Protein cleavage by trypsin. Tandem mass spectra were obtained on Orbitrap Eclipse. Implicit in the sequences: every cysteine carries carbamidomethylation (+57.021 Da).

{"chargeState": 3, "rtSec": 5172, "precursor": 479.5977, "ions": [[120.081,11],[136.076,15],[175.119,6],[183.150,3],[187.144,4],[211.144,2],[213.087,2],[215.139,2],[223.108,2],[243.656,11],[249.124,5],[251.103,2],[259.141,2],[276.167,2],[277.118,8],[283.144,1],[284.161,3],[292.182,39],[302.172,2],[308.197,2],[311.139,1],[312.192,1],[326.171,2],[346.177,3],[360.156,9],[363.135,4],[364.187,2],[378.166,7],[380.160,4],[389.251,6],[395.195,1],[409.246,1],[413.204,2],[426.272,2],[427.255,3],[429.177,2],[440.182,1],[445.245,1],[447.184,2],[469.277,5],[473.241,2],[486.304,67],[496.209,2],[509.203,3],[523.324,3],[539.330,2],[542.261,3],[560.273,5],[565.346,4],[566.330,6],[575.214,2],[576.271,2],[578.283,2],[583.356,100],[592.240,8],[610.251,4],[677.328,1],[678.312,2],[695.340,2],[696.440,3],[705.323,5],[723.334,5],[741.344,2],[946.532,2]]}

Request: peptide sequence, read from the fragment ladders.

The 3+ precursor at m/z 479.5977 corresponds to a neutral mass of 1435.771 Da.

y series, read from the C-terminus, beginning at water plus a proton (19.018):
y1 175.119: +156.101 = R
y2 276.167: +101.048 = T
y3 389.251: +113.084 = L/I
y4 486.304: +97.053 = P
y5 583.356: +97.052 = P
y6 696.440: +113.084 = L/I
y8 946.532: +250.092 = perhaps S + Y (order unknown)
Interval from the last y ion to the full peptide (MH+): 490.25 = an unread stretch

The b ladder begins at 1.007 (a proton) and is read from the N-terminus:
b2 277.118: +276.111 = perhaps E + F (order unknown)
b3 378.166: +101.048 = T
b5 578.283: +200.117 = perhaps L/I + S, or T + V (order unknown)
b6 741.344: +163.061 = Y

Joining the ladders at b 378.166 and y 946.532: 113.09 = L/I
Joining the ladders at b 578.283 and y 946.532: 87.03 = S

Sequence with mass gaps: [276.111]TLSYLPPLTR. L = Leu or Ile.

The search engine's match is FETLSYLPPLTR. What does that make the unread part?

276.111 = FE (calculated 276.111)
The whole peptide comes to 1435.771 Da, against 1435.771 measured.

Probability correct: 99%
Ions assigned: F immonium at 120.081, Y immonium at 136.076, y1 at 175.119, internal LP-CO at 183.150, internal TL-CO at 187.144, internal LP at 211.144, internal TL at 215.139, internal SY-CO at 223.108, y4^2+ at 243.656, a2 at 249.124, internal SY at 251.103, y2-NH3 at 259.141, y2 at 276.167, b2 at 277.118, internal TLS-H2O at 284.161, y5^2+ at 292.182, internal TLS at 302.172, internal LPP at 308.197, internal PLT at 312.192, internal LSY-H2O at 346.177, b3-H2O at 360.156, internal LSY at 364.187, b3 at 378.166, y3 at 389.251, internal PPLT at 409.246, y4-NH3 at 469.277, b4-H2O at 473.241, y4 at 486.304, b5-H2O at 560.273, y5-H2O at 565.346, y5-NH3 at 566.330, b5 at 578.283, y5 at 583.356, y6 at 696.440, b6-H2O at 723.334, b6 at 741.344, y8 at 946.532